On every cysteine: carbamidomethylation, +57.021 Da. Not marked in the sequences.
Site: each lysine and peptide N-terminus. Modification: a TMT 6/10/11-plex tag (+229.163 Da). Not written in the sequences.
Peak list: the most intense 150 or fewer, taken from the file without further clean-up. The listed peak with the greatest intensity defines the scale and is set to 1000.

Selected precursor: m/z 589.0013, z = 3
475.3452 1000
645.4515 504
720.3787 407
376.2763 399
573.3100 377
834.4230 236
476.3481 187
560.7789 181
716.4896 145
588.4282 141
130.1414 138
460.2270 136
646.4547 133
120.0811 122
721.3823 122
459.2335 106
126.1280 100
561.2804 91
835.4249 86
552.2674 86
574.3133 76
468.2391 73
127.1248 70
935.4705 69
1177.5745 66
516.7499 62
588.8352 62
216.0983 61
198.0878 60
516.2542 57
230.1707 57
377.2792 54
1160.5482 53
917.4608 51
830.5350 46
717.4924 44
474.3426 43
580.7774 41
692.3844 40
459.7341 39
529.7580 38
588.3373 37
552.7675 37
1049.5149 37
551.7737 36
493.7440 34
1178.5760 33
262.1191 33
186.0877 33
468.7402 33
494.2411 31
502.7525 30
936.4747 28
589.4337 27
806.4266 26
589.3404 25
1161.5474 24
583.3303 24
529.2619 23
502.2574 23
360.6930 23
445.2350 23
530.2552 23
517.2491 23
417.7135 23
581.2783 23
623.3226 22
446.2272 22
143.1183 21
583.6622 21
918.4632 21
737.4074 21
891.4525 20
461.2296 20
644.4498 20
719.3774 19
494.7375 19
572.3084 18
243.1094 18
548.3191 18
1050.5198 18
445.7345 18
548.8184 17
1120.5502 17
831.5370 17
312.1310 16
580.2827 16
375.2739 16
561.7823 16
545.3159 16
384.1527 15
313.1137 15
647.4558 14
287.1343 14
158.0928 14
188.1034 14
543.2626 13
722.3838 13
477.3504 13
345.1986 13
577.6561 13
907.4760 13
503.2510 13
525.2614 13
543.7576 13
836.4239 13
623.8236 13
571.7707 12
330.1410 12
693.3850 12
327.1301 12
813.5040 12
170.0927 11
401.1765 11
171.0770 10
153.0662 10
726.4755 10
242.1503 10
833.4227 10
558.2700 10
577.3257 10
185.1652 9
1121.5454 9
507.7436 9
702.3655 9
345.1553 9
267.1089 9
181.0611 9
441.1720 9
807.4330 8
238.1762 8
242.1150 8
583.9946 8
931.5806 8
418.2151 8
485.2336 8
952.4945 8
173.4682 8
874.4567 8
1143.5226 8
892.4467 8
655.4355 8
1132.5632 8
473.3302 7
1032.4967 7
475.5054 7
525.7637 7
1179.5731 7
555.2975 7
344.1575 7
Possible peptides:
- DDLFNTNAGIVK, secure
Modifications: only the fixed ones; Formula: C73[13C]8H131N17[15N]2O24; Theoretical neutral mass: 1763.9823 Da; Share of listed intensity explained: 72%; Bonds covered: 11 of 11; Species: Chlamydomonas reinhardtii; Precursor neutral mass: 1763.982 Da; Order taken from the database: none
Fragment ions: 120.0811 [imm. F], 126.1280 [reporter], 127.1248 [reporter], 130.1414 [reporter], 158.0928 [NA-CO internal], 186.0877 [NA internal], 188.1034 [NT-CO internal], 198.0878 [NT-H2O internal], 216.0983 [NT internal], 230.1707 [whole tag], 238.1762 [y2++], 242.1503 [AGI internal], 243.1094 [NAG internal], 262.1191 [FN internal], 287.1343 [TNA internal], 312.1310 [NTN-H2O internal], 330.1410 [NTN internal], 344.1575 [TNAG internal], 345.1986 [b1], 376.2763 [y1], 377.2792 [y1 isotope], 401.1765 [NTNA internal], 460.2270 [b2], 461.2296 [b2 isotope], 475.3452 [y2], 476.3481 [y2 isotope], 477.3504 [y2 2nd isotope], 545.3159 [a3], 555.2975 [b3-H2O], 573.3100 [b3], 574.3133 [b3 isotope], 583.3303 [parent-NH3+++], 583.6622 [parent-NH3+++ isotope], 583.9946 [parent-NH3+++ 2nd isotope], 645.4515 [y4], 646.4547 [y4 isotope], 647.4558 [y4 2nd isotope], 692.3844 [a4], 693.3850 [a4 isotope], 702.3655 [b4-H2O], 716.4896 [y5], 717.4924 [y5 isotope], 720.3787 [b4], 721.3823 [b4 isotope], 722.3838 [b4 2nd isotope], 806.4266 [a5], 807.4330 [a5 isotope], 813.5040 [y6-NH3], 830.5350 [y6], 831.5370 [y6 isotope], 834.4230 [b5], 835.4249 [b5 isotope], 836.4239 [b5 2nd isotope], 907.4760 [a6], 917.4608 [b6-H2O], 918.4632 [b6-H2O isotope], 931.5806 [y7], 935.4705 [b6], 936.4747 [b6 isotope], 1032.4967 [b7-NH3], 1049.5149 [b7], 1050.5198 [b7 isotope], 1120.5502 [b8], 1121.5454 [b8 isotope], 1160.5482 [b9-NH3], 1161.5474 [b9-NH3 isotope], 1177.5745 [b9], 1178.5760 [b9 isotope], 1179.5731 [b9 2nd isotope]

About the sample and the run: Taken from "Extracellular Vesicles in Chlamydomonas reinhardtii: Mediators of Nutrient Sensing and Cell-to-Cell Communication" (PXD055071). This sample is of Chlamydomonas reinhardtii origin. Sample conditions: material: extracellular vesicles from culture medium. The peptides result from digestion with trypsin. MS/MS on Orbitrap Fusion, fragmentation by HCD.